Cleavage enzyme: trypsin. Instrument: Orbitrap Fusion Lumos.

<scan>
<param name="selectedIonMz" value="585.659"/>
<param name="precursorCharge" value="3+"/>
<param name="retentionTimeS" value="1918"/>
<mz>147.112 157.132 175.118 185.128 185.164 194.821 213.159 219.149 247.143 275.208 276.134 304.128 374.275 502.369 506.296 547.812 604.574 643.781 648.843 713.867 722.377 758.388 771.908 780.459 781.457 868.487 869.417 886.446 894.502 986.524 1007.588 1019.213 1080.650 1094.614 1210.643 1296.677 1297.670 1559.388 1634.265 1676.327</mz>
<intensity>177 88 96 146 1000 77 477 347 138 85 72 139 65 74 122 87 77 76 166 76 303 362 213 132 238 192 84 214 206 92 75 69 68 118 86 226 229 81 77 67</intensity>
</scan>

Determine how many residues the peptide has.
Its length is 15 residues.

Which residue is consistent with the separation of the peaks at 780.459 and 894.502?
The spacing comes out at 114.043. That corresponds to asparagine (N), residue mass 114.043.

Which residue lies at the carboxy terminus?
Lysine, i.e. K.

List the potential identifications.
{"VIVFSDSLNYDKVKK": "99%"}

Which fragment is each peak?
147.112 y(1), 275.208 y(2), 374.275 y(3), 502.369 y(4), 780.459 y(6), 894.502 y(7), 1007.588 y(8), 1094.614 y(9), 547.812 y(9)^2, 1296.677 y(11), 648.843 y(11)^2, 722.377 y(12)^2, 771.908 y(13)^2, 213.159 b(2), 713.867 y(12)-17^2, 185.164 a(2), 219.149 int(VF-28), 247.143 int(VF), 1297.670 y(11) isotope

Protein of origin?
Nicotinate phosphoribosyltransferase (pncB, A5FH25), residues 303 to 317.

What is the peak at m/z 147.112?
At m/z 147.112: y(1), corresponding to the last residue (K), charge 1+.

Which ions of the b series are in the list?
b2.